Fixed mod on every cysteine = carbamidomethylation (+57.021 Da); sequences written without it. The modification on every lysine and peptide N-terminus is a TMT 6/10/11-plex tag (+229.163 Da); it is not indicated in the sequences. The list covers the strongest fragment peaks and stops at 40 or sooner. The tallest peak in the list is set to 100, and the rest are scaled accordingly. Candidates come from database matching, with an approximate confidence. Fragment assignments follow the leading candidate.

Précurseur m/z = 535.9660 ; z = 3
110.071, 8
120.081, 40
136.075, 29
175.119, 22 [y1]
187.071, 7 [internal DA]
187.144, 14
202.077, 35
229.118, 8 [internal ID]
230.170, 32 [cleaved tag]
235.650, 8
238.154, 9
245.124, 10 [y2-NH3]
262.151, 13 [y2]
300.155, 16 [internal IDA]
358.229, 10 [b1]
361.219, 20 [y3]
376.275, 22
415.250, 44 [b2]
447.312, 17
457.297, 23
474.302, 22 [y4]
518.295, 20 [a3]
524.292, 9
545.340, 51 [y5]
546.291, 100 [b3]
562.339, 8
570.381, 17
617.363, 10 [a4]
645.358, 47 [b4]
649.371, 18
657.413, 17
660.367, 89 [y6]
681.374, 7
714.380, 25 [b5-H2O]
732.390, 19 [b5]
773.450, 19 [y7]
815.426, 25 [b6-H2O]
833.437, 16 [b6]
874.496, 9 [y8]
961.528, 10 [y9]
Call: QGMVSTIDALVSR
Match probability: 0.99
Precursor error: +0.2 ppm
Explained intensity: 70%
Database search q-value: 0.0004
Termini: one end was not made by the enzyme
Order not fixed by the main ion series: none

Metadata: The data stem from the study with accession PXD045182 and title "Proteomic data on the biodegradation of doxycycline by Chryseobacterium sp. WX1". In terms of species, the sample is from Chryseobacterium sp. P567. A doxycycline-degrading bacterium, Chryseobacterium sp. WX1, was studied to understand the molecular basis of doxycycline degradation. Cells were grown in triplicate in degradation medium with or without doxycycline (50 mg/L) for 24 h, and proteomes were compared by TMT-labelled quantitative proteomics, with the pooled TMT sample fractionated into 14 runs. Experimental condition: strain: WX1; material: cells; time: 24 h; medium: doxycycline degradation medium. enzyme=trypsin. Precursors were fragmented using HCD; instrument: Orbitrap Exploris 480.